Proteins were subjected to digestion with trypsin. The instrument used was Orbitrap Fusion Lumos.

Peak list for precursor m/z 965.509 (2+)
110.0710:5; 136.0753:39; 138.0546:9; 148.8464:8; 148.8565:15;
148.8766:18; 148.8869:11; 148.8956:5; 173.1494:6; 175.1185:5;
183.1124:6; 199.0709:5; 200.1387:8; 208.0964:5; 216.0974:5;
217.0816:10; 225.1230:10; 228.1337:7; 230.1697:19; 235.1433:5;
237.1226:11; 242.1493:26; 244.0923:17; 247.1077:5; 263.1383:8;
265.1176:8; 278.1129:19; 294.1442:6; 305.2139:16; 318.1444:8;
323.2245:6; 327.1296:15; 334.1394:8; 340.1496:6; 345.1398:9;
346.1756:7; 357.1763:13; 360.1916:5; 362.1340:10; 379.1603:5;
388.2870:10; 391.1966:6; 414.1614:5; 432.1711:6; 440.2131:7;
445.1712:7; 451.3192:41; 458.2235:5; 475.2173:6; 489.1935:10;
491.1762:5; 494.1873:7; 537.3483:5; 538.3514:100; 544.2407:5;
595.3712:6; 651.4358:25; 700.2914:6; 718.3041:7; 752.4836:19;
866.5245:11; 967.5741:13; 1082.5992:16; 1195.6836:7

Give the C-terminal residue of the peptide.
Lysine, written K.

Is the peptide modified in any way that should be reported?
Yes, the following: a TMTpro tag on K14.

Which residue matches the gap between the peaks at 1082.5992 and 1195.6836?
The gap amounts to 113.0844; the matching residue is leucine or isoleucine (L/I) at residue mass 113.0841.

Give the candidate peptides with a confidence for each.
LQDTYNLDTNTISK(+304.21), 0.99

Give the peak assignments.
538.35: y2, 451.32: y1, 136.08: imm Y, 242.15: b2, 651.44: y3, 752.48: y4, 278.11: YN internal, 244.09: QD internal, 1082.60: y7, 305.21: intact tag, 327.13: QDT-H2O internal, 967.57: y6, 357.18: b3, 237.12: TY-CO internal, 866.52: y5, 225.12: b2-NH3, 217.08: DT internal, 345.14: QDT internal, 200.14: NL-CO internal, 265.12: TY internal, 228.13: NL internal, 1195.68: y8, 718.30: b6-NH3, 494.19: DTYN internal, 440.21: b4-H2O, 391.20: YNL internal, 340.15: b3-NH3, 432.17: DTNT internal, 458.22: b4, 199.07: DT-H2O internal, 247.11: TY-H2O internal, 216.10: TN internal, 379.16: TYN internal

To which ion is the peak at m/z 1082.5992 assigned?
It is y7 at m/z 1082.5992: the last 7 residues (DTNTISK), charge 1+.